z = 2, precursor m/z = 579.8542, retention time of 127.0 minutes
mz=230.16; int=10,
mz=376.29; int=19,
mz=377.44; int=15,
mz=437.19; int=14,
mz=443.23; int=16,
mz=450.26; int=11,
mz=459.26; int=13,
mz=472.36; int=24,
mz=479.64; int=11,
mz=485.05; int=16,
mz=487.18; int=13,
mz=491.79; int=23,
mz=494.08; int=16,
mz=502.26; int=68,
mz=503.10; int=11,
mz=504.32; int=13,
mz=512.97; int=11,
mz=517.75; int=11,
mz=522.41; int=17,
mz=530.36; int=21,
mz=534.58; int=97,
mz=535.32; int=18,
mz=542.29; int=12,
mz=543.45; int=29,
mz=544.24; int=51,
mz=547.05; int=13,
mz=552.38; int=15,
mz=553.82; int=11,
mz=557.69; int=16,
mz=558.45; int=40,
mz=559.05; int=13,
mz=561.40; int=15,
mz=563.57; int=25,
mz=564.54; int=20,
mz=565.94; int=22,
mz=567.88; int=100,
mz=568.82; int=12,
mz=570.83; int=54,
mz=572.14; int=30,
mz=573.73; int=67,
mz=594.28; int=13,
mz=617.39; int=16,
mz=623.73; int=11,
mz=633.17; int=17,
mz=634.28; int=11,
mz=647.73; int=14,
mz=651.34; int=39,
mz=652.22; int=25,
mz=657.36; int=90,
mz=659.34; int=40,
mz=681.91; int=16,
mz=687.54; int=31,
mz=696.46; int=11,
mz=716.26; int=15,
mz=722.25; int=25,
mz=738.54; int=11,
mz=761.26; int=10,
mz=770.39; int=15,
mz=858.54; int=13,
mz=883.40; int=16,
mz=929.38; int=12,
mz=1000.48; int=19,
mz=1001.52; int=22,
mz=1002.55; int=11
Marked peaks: y4 at 502.26 | y5 at 617.39 | y6 at 716.26 | y8 at 858.54 | b3 at 443.23 | b4 at 542.29 | b5 at 657.36 | b6 at 770.39 | b7 at 883.40 | prec-H2O 2+ at 570.83 | y4 iso1 at 503.10
Peptide call: [TMT6plex]-AAAVDLITR
Est. probability: 99%
Other possibilities: n/a
Molecular formula: C48[13C]4H92N13[15N]O15; Monoisotopic mass: 1157.6971 Da; Precursor error: -2.8 ppm; Bonds covered: 6 of 8; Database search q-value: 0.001; Protein: Fatty acid synthase (Fasn, P12785); Taxon: Rattus norvegicus; Peptide ends: one end was not made by the enzyme

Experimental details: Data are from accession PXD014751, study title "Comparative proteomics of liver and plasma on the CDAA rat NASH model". The sample was taken from Rattus norvegicus. Conditions of this sample: strain: Han Wistar (RjHan:WI); time: 12 weeks on diet; diet: CDAA and CSAA animals mixed in one TMT plex. The protease used was trypsin. Tandem mass spectra were obtained on Orbitrap Fusion Lumos by means of CID fragmentation. Fragment tolerance: 0.5 m/z.